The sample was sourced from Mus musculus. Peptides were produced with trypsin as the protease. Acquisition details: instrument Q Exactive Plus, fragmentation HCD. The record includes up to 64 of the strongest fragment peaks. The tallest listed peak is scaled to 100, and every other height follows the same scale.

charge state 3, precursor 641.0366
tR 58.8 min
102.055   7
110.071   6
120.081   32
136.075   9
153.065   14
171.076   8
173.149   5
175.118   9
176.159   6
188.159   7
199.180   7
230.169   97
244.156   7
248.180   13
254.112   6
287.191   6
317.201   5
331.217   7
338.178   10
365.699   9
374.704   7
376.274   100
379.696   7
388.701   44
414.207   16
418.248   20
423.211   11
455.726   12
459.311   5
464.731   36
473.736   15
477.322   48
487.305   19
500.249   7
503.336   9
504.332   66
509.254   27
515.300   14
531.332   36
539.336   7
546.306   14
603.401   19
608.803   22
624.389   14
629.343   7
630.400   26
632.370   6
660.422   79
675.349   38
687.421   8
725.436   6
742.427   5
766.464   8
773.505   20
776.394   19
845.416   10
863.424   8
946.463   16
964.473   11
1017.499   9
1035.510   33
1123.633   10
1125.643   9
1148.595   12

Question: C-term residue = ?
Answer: It is lysine (K).

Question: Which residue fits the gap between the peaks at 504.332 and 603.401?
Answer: The gap is 99.069, which matches valine (V), residue mass 99.068.

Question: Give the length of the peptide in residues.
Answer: Peptide length = 14 residues.

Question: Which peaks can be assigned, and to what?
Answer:
y_1: 376.274
y_2: 504.332
y_3: 603.401
y_4: 660.422
y_5: 773.505
b_1: 331.217
b_2: 418.248
b_3: 546.306
b_4: 675.349
b_5: 776.394
b_6: 863.424
b_7: 964.473
b_8: 1035.510
b_9: 1148.595
y_2-NH3: 487.305
y_2-NH3 2+: 244.156
b_6-H2O: 845.416
b_7-H2O: 946.463
b_8-H2O: 1017.499
imm(E): 102.055
whole tag: 230.169

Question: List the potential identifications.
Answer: (tmt)-TSQETSTALLGVQK(tmt)
Estimated confidence: very high, 99%